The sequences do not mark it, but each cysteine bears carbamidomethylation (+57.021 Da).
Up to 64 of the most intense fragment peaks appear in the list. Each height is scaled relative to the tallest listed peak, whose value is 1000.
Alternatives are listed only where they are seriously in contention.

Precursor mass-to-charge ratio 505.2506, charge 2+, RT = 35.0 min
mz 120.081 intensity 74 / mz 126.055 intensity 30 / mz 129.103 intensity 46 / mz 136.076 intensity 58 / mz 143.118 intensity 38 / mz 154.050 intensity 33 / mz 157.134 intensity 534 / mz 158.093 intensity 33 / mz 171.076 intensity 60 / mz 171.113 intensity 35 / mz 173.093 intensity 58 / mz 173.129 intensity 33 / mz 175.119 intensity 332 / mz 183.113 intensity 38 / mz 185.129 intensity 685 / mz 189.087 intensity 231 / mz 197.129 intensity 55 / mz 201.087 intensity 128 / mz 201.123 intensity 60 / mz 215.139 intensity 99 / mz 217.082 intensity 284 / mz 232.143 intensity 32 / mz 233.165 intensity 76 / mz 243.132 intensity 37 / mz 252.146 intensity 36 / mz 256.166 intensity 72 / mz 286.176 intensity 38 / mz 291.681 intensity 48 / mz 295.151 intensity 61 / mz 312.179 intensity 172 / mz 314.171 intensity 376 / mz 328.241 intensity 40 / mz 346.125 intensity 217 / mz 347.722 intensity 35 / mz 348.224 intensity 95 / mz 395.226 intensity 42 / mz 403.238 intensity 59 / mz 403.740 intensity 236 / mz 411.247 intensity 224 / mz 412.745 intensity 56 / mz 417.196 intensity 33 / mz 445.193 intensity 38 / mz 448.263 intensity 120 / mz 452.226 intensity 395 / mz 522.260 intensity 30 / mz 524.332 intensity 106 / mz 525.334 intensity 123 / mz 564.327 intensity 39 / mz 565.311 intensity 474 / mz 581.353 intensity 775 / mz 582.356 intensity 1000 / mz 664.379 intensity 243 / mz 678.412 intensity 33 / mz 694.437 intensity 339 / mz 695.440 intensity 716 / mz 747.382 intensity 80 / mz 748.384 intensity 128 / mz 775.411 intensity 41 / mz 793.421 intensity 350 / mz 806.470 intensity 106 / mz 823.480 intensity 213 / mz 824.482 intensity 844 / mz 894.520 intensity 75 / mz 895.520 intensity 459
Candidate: SEEVLGYGR [confident, 99%]
Monoisotopic mass: 1008.4876 Da
Error: -1.0 ppm
Intensity explained: 24%
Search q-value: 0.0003
Ions assigned:
mz 120.081 intensity 74 "unassigned" / mz 126.055 intensity 30 "unassigned" / mz 129.103 intensity 46 "unassigned" / mz 136.076 intensity 58 "imm(Y)" / mz 143.118 intensity 38 "unassigned" / mz 154.050 intensity 33 "unassigned" / mz 157.134 intensity 534 "unassigned" / mz 158.093 intensity 33 "y1-NH3" / mz 171.076 intensity 60 "unassigned" / mz 171.113 intensity 35 "unassigned" / mz 173.093 intensity 58 "unassigned" / mz 173.129 intensity 33 "unassigned" / mz 175.119 intensity 332 "y1" / mz 183.113 intensity 38 "unassigned" / mz 185.129 intensity 685 "unassigned" / mz 189.087 intensity 231 "a2" / mz 197.129 intensity 55 "unassigned" / mz 201.087 intensity 128 "unassigned" / mz 201.123 intensity 60 "unassigned" / mz 215.139 intensity 99 "unassigned" / mz 217.082 intensity 284 "b2" / mz 232.143 intensity 32 "y2" / mz 233.165 intensity 76 "unassigned" / mz 243.132 intensity 37 "unassigned" / mz 252.146 intensity 36 "unassigned" / mz 256.166 intensity 72 "unassigned" / mz 286.176 intensity 38 "unassigned" / mz 291.681 intensity 48 "unassigned" / mz 295.151 intensity 61 "unassigned" / mz 312.179 intensity 172 "unassigned" / mz 314.171 intensity 376 "unassigned" / mz 328.241 intensity 40 "unassigned" / mz 346.125 intensity 217 "b3" / mz 347.722 intensity 35 "unassigned" / mz 348.224 intensity 95 "unassigned" / mz 395.226 intensity 42 "unassigned" / mz 403.238 intensity 59 "unassigned" / mz 403.740 intensity 236 "unassigned" / mz 411.247 intensity 224 "unassigned" / mz 412.745 intensity 56 "unassigned" / mz 417.196 intensity 33 "a4" / mz 445.193 intensity 38 "b4" / mz 448.263 intensity 120 "unassigned" / mz 452.226 intensity 395 "y4" / mz 522.260 intensity 30 "unassigned" / mz 524.332 intensity 106 "unassigned" / mz 525.334 intensity 123 "unassigned" / mz 564.327 intensity 39 "unassigned" / mz 565.311 intensity 474 "y5" / mz 581.353 intensity 775 "unassigned" / mz 582.356 intensity 1000 "unassigned" / mz 664.379 intensity 243 "y6" / mz 678.412 intensity 33 "unassigned" / mz 694.437 intensity 339 "unassigned" / mz 695.440 intensity 716 "unassigned" / mz 747.382 intensity 80 "unassigned" / mz 748.384 intensity 128 "unassigned" / mz 775.411 intensity 41 "y7-H2O" / mz 793.421 intensity 350 "y7" / mz 806.470 intensity 106 "unassigned" / mz 823.480 intensity 213 "unassigned" / mz 824.482 intensity 844 "unassigned" / mz 894.520 intensity 75 "unassigned" / mz 895.520 intensity 459 "unassigned"
Probable co-eluting peptide: LAELGLVHR/2 at m/z 504.30, with 185.13 [b2], 312.18 [y2], 314.17 [b3], 411.25 [y3], 524.33 [y4], 581.35 [y5], 694.44 [y6], 823.48 [y7], 894.52 [y8]

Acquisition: Organism of origin: Moorella thermoacetica ATCC 39073. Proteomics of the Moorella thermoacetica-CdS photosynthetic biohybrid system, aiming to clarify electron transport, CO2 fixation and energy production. Sample details: strain: ATCC 39073. Proteolysis: trypsin. Instrument: Orbitrap Fusion Lumos; fragmentation: HCD.